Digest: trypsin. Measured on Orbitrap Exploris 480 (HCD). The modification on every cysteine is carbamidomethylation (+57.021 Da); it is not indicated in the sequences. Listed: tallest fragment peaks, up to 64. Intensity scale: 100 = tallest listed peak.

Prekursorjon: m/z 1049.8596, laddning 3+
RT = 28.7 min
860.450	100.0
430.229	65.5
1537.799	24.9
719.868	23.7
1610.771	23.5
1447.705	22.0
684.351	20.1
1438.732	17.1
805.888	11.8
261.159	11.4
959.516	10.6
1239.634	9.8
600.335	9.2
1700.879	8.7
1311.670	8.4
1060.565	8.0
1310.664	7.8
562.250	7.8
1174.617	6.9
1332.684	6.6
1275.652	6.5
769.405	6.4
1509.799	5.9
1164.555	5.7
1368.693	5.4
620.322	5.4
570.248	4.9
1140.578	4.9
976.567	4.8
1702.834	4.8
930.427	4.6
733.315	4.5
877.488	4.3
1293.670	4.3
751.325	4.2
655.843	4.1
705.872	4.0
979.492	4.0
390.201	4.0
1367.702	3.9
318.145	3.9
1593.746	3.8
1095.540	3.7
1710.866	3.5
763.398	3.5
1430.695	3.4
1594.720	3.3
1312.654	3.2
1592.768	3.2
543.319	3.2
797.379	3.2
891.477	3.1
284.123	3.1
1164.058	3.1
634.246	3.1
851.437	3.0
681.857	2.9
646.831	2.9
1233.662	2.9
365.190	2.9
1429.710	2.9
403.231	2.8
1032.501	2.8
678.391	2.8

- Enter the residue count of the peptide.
  It has 30 residues.

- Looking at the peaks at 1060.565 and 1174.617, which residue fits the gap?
  The residue matching the gap of 114.052 is asparagine (N), residue mass 114.043.

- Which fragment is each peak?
  430.229 y4, 543.319 y5, 600.335 y6, 763.398 y7, 860.450 y8, 959.516 y9, 1060.565 y10, 1174.617 y11, 1275.652 y12, 1332.684 y13, 1447.705 y14, 1610.771 y15, 805.888 y15(2+), 1293.670 y25(2+), 261.159 b2, 390.201 b3, 562.250 b5, 930.427 b8, 1140.578 b10, 1239.634 b11, 620.322 b11(2+), 1310.664 b12, 655.843 b12(2+), 1367.702 b13, 684.351 b13(2+), 1438.732 b14, 719.868 b14(2+), 1537.799 b15, 769.405 b15(2+), 1700.879 b16, 1429.710 y14-H2O, 1592.768 y15-H2O, 1593.746 y15-NH3, 797.379 y15-NH3(2+), 646.831 b12-H2O(2+), 1509.799 a15, 284.123 internal PGE, 318.145 internal PYG, 678.391 internal PDRPLV, 1311.670 b12 isotope

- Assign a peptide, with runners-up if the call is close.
  FLEGDPDRPLVAGAVYN[+0.9840]GTNTVPYGLPGEK
Confidence: 98%